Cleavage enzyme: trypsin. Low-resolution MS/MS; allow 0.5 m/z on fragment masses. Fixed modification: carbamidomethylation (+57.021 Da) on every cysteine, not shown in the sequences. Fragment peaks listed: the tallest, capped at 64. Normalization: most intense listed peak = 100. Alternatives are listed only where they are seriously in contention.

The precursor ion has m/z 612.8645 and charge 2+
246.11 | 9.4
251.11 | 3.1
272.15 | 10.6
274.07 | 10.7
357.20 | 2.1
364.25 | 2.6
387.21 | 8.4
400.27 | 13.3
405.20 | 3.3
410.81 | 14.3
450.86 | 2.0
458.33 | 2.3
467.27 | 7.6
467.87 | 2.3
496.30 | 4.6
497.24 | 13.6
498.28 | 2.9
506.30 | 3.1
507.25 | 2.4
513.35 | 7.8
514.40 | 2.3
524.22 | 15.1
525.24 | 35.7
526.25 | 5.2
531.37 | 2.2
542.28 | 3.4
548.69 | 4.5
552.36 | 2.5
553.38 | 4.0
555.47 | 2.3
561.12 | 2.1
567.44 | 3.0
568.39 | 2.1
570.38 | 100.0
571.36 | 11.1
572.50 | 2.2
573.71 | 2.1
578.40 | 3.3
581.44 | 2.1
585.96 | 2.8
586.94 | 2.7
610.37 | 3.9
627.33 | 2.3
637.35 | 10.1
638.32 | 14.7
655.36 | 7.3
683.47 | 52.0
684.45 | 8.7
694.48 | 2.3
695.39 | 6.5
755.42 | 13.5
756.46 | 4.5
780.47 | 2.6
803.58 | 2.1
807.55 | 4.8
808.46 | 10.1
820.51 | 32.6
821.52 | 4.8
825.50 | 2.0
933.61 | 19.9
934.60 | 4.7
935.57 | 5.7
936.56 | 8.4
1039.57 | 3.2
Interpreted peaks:
| m/z | ion |
|---|---|
| 272.15 | y2 |
| 274.07 | b2-H2O |
| 387.21 | b3-H2O |
| 400.27 | y3 |
| 405.20 | b3 |
| 410.81 | y7^2 |
| 467.27 | y8^2 |
| 496.30 | y4-NH3 |
| 513.35 | y4 |
| 524.22 | b4-H2O |
| 525.24 | b4-NH3 |
| 526.25 | b4-NH3 13C |
| 542.28 | b4 |
| 552.36 | y5-H2O |
| 553.38 | y5-NH3 |
| 570.38 | y5 |
| 571.36 | y5 13C |
| 627.33 | a5 |
| 637.35 | b5-H2O |
| 638.32 | b5-NH3 |
| 655.36 | b5 |
| 683.47 | y6 |
| 684.45 | y6 13C |
| 695.39 | b6-NH3 |
| 803.58 | y7-NH3 |
| 807.55 | b7-H2O |
| 808.46 | b7-NH3 |
| 820.51 | y7 |
| 821.52 | y7 13C |
| 825.50 | b7 |
| 933.61 | y8 |
| 934.60 | y8 13C |
| 935.57 | b8-H2O |
| 936.56 | b8-NH3 |
Top hit: QYLHIGLKPR
Chance of being right: 0.99
Mods: none | Elemental formula: C57H93N17O13 | Precursor error: +0.5 ppm | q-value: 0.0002 | Measured neutral mass: 1223.714 Da | Residues the ladder does not order: Q1-Y2, P9-R10